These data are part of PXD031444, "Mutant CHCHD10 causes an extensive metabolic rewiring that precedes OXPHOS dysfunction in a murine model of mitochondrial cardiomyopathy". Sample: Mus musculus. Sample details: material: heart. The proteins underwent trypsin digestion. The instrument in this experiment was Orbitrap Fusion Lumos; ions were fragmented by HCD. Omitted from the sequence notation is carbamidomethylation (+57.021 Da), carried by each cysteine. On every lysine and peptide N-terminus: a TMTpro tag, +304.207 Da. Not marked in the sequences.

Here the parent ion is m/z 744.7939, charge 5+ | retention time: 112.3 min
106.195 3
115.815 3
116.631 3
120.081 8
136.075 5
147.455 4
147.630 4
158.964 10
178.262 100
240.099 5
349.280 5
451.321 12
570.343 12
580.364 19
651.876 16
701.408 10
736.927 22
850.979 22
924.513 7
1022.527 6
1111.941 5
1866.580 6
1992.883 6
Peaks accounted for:
| m/z | ion |
|---|---|
| 451.321 | y1 +K |
| 580.364 | y2 +E |
| 570.343 | b4^2 |
| 651.876 | b5^2 +Y |
| 701.408 | b6^2 +V |
| 736.927 | b7^2 +A |
| 850.979 | b9^2 +LD |
| 924.513 | b10^2 +F |
| 120.081 | immonium F |
| 136.075 | immonium Y |
Proposed peptides:
1. EKLCYVALDFEQEMATAASSSSLEK 90%
Modified residues: only the fixed ones; Intensity explained: 45%; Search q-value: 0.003; Order not fixed by the main ion series: E1-C4, L8-D9, E11-L23